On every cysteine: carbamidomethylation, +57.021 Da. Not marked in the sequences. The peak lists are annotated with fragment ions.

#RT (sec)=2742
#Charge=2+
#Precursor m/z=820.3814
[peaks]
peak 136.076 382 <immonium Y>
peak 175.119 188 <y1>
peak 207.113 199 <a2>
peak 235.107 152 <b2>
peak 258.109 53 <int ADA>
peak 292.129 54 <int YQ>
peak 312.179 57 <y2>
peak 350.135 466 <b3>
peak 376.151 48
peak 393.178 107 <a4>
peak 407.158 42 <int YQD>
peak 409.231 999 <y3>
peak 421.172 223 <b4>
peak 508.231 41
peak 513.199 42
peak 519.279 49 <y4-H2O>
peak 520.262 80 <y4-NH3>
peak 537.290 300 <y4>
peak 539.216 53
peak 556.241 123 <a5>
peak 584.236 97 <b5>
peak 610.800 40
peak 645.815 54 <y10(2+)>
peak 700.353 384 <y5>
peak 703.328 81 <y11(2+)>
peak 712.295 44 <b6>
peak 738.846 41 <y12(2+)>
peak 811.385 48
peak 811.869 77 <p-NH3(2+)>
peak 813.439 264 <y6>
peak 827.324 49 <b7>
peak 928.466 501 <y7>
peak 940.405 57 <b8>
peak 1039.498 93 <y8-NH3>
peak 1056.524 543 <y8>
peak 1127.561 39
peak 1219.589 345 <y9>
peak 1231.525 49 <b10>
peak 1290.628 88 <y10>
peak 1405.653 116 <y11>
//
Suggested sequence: YADAYQDLYQPHR
Confidence in the match: 0.99
Mods: none; Calculated mass: 1638.7427 Da; Error: +3.4 ppm; Backbone bonds with an ion: 12 of 12; Protein match: Voltage-dependent L-type calcium channel subunit beta-3 (CACNB3, P54284); Species: Homo sapiens; Stretches of unproven order: none

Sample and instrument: The specimen is from Homo sapiens. Fragmentation method: HCD.